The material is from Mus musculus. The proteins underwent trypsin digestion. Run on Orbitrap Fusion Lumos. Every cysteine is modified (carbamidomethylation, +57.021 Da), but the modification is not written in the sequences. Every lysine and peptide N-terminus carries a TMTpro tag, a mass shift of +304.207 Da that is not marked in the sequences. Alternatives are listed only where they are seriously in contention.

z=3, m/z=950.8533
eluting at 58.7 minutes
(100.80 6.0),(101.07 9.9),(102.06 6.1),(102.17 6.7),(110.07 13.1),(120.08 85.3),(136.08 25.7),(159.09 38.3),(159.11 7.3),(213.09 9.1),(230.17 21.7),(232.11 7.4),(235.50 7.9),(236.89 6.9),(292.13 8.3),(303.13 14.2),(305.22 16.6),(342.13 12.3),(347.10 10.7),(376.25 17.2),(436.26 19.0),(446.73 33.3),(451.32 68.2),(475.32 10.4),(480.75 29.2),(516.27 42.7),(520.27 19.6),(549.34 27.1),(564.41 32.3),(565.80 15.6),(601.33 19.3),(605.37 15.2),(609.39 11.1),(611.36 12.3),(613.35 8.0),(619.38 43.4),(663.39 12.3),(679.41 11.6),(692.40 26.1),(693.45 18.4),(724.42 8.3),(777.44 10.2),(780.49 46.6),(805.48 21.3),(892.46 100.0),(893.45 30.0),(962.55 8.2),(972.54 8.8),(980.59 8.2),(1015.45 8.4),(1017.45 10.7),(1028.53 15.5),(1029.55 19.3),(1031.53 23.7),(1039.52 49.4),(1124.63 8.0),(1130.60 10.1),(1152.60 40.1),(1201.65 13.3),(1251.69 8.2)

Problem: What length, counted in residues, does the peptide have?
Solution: Its length is 21 residues.

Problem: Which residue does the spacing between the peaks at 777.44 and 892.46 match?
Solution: The peaks are 115.02 apart, matching aspartate (D) with residue mass 115.03.

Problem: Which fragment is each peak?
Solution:
y1 +K 451.32
y2 +L 564.41
y3 +E 693.45
y4 +S 780.49
y6 +TV 980.59
b1 +M 436.26
b2 +L 549.34
b4 +GG 663.39
b5 +N 777.44
b6 +D 892.46
b7 +F 1039.52
b8 +L 1152.60
b9 +V 1251.69
int(TNS) 303.13
immonium E 102.06
immonium F 120.08
tag ion 305.22

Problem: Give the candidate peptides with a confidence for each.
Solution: MLGGNDFLVSVTNSMTVSELK
How sure: high

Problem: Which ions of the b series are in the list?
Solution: b1, b2, b4, b5, b6, b7, b8 and b9.

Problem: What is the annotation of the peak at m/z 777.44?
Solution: m/z 777.44 is labelled b5, which refers to the first 5 residues (MLGGN), charge 1+.

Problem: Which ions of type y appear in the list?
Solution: y1, y2, y3, y4 and y6.

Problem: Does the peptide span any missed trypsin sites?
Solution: Zero missed sites.